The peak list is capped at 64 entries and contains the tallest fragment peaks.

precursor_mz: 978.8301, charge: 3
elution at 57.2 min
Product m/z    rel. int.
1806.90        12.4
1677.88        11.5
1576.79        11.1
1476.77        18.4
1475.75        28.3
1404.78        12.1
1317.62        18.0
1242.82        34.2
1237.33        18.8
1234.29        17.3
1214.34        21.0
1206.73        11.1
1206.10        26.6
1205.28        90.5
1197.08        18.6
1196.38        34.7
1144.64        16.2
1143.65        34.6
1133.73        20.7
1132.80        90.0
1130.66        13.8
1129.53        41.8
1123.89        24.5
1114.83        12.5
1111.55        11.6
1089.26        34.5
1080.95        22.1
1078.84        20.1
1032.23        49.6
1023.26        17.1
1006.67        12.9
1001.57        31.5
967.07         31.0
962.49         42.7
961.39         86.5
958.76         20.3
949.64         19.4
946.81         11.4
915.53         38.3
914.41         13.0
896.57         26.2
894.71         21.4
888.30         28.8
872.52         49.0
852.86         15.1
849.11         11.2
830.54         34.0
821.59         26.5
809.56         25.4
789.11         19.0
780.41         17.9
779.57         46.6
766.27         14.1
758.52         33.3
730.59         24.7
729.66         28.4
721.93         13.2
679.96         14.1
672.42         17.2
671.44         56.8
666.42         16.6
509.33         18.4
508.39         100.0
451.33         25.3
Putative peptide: [TMTpro]-R[Deamidated]GFLGSGYSSSATTQQENSYGK[TMTpro]
P(correct): 0.90
PTMs: a TMTpro tag on the N-terminus, citrullination on R1 and a TMTpro tag on K22
Intensity explained: 68%
Taxon: Homo sapiens
Stretches of unproven order: G2-F3, G5-S6, G7-Y8
Assignments: 451.33: y1; 508.39: y2; 509.33: y2 iso1; 666.42: b3; 671.44: y3; 672.42: y3 iso1; 679.96: y9++; 758.52: y4; 766.27: y11++; 779.57: b4; 780.41: b4 iso1; 789.11: b13++; 809.56: y12++; 830.54: b14-H2O++; 852.86: y13++; 872.52: y5; 894.71: b15-H2O++; 896.57: y14++; 958.76: b16-H2O++; 1001.57: y6; 1006.67: y16++; 1023.26: b17-H2O++; 1032.23: b17++; 1078.84: y18++; 1089.26: b18++; 1111.55: y7-H2O; 1129.53: y7; 1130.66: y7 iso1; 1132.80: b19++; 1143.65: b8; 1144.64: b8 iso1; 1205.28: b20-H2O++; 1214.34: b20++; 1237.33: y21++; 1242.82: b21++; 1317.62: b10; 1404.78: b11; 1475.75: b12; 1476.77: b12 iso1; 1576.79: b13; 1677.88: b14

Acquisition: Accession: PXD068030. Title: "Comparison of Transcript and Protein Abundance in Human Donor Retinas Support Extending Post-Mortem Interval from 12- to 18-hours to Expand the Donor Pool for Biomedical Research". Species of origin: Homo sapiens. The sample: material: retina (macular punch inferior to fovea); mixed in multiplex: post-mortem interval 12 h and 18 h, 7 donors; fraction: high pH fraction 29% acetonitrile. Digested with trypsin. The fragmentation method was CID, and the measurements were made on Orbitrap Eclipse. The fragment scans are low resolution (about ±0.5 m/z).